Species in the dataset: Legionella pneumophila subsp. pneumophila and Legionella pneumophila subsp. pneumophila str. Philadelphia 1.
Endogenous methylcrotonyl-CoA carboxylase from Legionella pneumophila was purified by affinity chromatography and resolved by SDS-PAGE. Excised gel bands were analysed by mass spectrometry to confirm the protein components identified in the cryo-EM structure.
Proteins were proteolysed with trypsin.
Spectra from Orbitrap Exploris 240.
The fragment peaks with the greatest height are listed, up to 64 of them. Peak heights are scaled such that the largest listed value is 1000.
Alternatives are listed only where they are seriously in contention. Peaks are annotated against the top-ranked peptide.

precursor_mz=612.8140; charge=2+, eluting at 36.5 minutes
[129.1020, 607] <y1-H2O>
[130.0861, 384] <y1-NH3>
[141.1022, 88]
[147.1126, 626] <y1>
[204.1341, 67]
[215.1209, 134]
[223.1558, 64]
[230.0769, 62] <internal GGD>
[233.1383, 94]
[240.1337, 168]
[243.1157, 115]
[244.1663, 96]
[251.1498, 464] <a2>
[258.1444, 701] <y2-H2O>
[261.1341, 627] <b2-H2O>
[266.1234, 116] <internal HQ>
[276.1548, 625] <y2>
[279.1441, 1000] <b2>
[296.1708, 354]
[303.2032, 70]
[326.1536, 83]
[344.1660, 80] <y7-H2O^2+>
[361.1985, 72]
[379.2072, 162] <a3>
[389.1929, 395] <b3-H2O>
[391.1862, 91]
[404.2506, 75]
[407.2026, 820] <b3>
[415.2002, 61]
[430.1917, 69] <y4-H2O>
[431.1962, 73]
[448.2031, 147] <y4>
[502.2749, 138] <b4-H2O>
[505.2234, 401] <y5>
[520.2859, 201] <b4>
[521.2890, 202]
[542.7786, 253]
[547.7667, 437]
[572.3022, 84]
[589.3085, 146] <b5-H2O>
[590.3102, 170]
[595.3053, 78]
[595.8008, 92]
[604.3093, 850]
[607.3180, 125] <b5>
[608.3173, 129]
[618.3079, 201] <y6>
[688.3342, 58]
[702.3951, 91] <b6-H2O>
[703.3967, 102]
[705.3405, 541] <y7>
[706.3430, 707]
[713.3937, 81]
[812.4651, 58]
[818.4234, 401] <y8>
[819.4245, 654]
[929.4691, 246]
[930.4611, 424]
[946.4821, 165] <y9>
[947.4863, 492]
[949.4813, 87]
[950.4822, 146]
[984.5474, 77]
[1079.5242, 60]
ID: [Formyl]-IHQISLGGDEK
P(correct): 0.85
Modifications: formylation on the N-terminus; Elemental formula: C52H85N15O19; Precursor mass error: -1.0 ppm; Share of listed intensity explained: 56%; Bond coverage: 8 of 10; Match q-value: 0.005